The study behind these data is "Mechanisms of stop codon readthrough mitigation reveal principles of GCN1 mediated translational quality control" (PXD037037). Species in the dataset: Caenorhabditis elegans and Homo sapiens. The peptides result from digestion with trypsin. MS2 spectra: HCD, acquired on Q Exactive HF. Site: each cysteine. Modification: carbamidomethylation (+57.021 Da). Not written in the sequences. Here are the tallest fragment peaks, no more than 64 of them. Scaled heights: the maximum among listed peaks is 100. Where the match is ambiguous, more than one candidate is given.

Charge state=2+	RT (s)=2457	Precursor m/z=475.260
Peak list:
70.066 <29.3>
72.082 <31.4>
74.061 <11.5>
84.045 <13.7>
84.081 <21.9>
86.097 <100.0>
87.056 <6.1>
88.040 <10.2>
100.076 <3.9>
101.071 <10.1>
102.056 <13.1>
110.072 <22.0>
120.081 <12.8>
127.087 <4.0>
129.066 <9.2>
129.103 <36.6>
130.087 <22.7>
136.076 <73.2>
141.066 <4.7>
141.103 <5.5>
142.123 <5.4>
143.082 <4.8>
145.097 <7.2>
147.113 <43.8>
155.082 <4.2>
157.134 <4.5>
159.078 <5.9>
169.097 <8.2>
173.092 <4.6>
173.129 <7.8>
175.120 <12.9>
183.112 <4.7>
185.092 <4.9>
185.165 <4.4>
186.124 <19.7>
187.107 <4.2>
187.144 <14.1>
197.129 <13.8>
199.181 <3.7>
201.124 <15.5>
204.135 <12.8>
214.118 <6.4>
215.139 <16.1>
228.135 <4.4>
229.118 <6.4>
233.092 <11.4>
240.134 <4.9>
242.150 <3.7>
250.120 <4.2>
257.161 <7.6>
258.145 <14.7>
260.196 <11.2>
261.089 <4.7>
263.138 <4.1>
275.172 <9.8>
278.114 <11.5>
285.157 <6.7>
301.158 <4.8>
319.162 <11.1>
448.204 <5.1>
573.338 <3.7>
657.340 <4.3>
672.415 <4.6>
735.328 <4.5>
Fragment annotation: 147.113 y1, 275.172 y2, 573.338 y5, 672.415 y6, 278.114 b2, 129.103 y1-H2O, 130.087 y1-NH3, 257.161 y2-H2O, 258.145 y2-NH3, 261.089 b2-NH3, 657.340 b6-H2O, 250.120 a2, 186.124 internal NV-CO, 214.118 internal NV, 242.150 internal IQ, 285.157 internal VNA, 72.082 imm. V, 84.045 imm. Q-NH3, 84.081 imm. K-NH3, 86.097 imm. L/I, 87.056 imm. N, 101.071 imm. Q, 136.076 imm. Y
Leading candidate: YNVNAIQK
Conf.: 0.95
Modifications: none
Elemental formula: C42H68N12O13
Share of listed intensity explained: 57%
Bonds covered: 4 of 7
Protein match: Fatty acid 2-hydroxylase (fath-1, Q9XVS0)
Residues: 72-79
Stretches of unproven order: Y1-N2, N4-I6